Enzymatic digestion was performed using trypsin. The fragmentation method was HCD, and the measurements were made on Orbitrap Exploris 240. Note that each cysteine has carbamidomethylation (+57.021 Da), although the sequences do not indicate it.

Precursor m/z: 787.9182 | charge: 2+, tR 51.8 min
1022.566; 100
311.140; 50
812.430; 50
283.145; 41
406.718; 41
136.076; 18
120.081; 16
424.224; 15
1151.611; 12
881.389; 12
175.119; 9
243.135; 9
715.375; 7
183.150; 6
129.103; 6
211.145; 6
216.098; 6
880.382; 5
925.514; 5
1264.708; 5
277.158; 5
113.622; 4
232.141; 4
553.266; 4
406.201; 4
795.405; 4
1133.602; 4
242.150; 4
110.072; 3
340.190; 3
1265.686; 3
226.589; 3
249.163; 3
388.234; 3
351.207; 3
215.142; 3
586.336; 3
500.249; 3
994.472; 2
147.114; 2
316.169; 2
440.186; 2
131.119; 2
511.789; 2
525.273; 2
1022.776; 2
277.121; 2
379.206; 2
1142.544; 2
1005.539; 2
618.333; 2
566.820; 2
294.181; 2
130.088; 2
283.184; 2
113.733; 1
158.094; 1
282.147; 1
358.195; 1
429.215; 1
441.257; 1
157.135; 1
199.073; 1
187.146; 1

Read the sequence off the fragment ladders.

With a charge of 2+, the precursor at m/z 787.9182 amounts to 1573.822 Da as a neutral molecule.

y ladder as read from the C-terminus, with water plus a proton (19.018) as the base:
y1 175.119: +156.101 = R
y? 388.234: +213.115 = a gap that may be G + R, or N + V (this step gives no order)
y? 618.333: +230.099 = a gap that may be E + T, or M + V (this step gives no order)
y? 715.375: +97.042 = P
y? 812.430: +97.055 = P
y? 925.514: +113.084 = L/I
y? 1022.566: +97.052 = P
y? 1151.611: +129.045 = tentatively E
y? 1264.708: +113.097 = L/I
Step from the final y ion to the whole peptide (MH+): 310.12 = a gap that may be F + Y (this step gives no order)

The b ladder begins at 1.007 (a proton) and is read from the N-terminus:
b2 311.140: +310.133 = a gap that may be F + Y (this step gives no order)
b3 424.224: +113.084 = L/I
b4 553.266: +129.042 = tentatively E

Result: (310.133 Da)L(129.042 Da)PLPP(230.099 Da)(213.115 Da)R, incomplete where a mass is shown. Read L as L or I.

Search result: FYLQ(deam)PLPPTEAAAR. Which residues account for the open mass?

Gap 310.133 -> FY (310.132)
Gap 129.042 -> Q(deam) (129.043)
Gap 230.099 -> TE (230.090)
Gap 213.115 -> AAA (213.111)
Calculated mass 1573.814 Da; observed 1573.822 Da.

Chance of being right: 0.99
Peak identities:
175.119,y1
388.234,y4
618.333,y6
715.375,y7
358.195,y7²⁺
812.430,y8
406.718,y8²⁺
925.514,y9
1022.566,y10
511.789,y10²⁺
1151.611,y11
1264.708,y12
311.140,b2
424.224,b3
553.266,b4
158.094,y1-NH3
500.249,y5-NH3
795.405,y8-NH3
1005.539,y10-NH3
1133.602,y11-H2O
283.145,a2
525.273,a4
183.150,int PL-CO
211.145,int PL
215.142,int LQ(deam)-CO
243.135,int LQ(deam)
249.163,int YL-CO
277.158,int YL
340.190,int LQ(deam)P
406.201,int YLQ(deam)
120.081,imm(F)
136.076,imm(Y)